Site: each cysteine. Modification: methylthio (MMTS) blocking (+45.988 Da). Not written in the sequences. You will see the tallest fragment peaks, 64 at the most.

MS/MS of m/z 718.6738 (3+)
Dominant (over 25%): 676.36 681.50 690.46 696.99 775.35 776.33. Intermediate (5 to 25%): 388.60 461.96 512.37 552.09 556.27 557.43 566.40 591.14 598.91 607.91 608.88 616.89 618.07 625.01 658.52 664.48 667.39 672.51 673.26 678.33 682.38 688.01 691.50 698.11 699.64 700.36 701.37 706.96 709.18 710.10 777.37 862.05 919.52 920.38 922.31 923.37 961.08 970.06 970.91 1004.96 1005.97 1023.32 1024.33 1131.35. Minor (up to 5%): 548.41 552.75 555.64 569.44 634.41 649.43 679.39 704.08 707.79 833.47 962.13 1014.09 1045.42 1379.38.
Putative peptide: TNTDGSKEQGITFPSGQMQK (prob. 99%)
Mods: none
Chemical formula: C89H144N26O34S
Precursor mass error: -2.9 ppm
Intensity explained: 54%
Bonds covered: 11 of 19
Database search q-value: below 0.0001
Annotation: 591.14 -> y5+; 678.33 -> y6+; 775.35 -> y7+; 922.31 -> y8+; 461.96 -> y8++; 1023.32 -> y9+; 512.37 -> y9++; 556.27 -> y15+++; 862.05 -> y16++; 919.52 -> y17++; 970.06 -> y18++; 704.08 -> b7+; 1131.35 -> b11+; 566.40 -> b11++; 616.89 -> b12++; 1379.38 -> b13+; 690.46 -> b13++; 1004.96 -> b19++; 557.43 -> b11-H2O++; 681.50 -> b13-H2O++; 776.33 -> y7+ isotope; 923.37 -> y8+ isotope; 1024.33 -> y9+ isotope

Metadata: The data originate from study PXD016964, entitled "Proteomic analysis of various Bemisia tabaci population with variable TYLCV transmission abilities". organism=Bemisia tabaci. The proteins were cleaved with trypsin. Instrument for these spectra: LTQ Orbitrap Velos. The fragment scans are low resolution (about ±0.5 m/z).